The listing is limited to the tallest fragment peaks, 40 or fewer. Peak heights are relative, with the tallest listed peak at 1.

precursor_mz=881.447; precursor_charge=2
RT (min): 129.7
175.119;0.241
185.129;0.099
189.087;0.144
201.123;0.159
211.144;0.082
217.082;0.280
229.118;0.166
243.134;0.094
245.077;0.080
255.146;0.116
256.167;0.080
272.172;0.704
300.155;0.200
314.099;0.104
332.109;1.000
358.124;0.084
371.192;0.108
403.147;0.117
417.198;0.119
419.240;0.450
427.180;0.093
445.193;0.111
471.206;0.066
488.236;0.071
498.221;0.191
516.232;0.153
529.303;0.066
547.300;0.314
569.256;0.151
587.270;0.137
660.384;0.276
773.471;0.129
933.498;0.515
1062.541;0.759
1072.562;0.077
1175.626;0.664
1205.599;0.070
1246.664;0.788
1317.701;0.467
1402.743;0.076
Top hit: SEDLAALEC(cam)LLQFPR (prob. 99%)
Modified residues: carbamidomethylation on C9; Formula: C77H124N20O25S; Share of listed intensity explained: 93%; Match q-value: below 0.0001; From protein: Interferon-induced protein with tetratricopeptide repeats 3 (Ifit3, Q64345); Precursor neutral mass: 1760.879 Da
Peaks accounted for:
175.119	y1
272.172	y2
419.240	y3
547.300	y4
660.384	y5
773.471	y6
933.498	y7
1062.541	y8
1175.626	y9
1246.664	y10
1317.701	y11
217.082	b2
332.109	b3
445.193	b4
516.232	b5
587.270	b6
255.146	y2-NH3
314.099	b3-H2O
427.180	b4-H2O
498.221	b5-H2O
569.256	b6-H2O
189.087	a2
417.198	a4
488.236	a5
185.129	internal LA
201.123	internal DL-CO
229.118	internal DL
243.134	internal LE
245.077	internal ED
256.167	internal LAA
300.155	internal DLA
371.192	internal DLAA

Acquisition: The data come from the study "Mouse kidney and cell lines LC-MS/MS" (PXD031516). Organism of origin: Mus musculus. The study characterises ZNG1 (a COG0523 GTPase) as a zinc metallochaperone that activates the zinc metalloprotease METAP1 and regulates cellular zinc homeostasis. Mouse tissues from wild-type and Zng1 knockout mice, some fed a low-zinc diet, were analysed by shotgun and targeted or data-independent proteomics. Only a single wild-type run is deposited here. Recorded for this sample: genotype: wild type. Peptides were produced with trypsin as the protease. These are HCD spectra.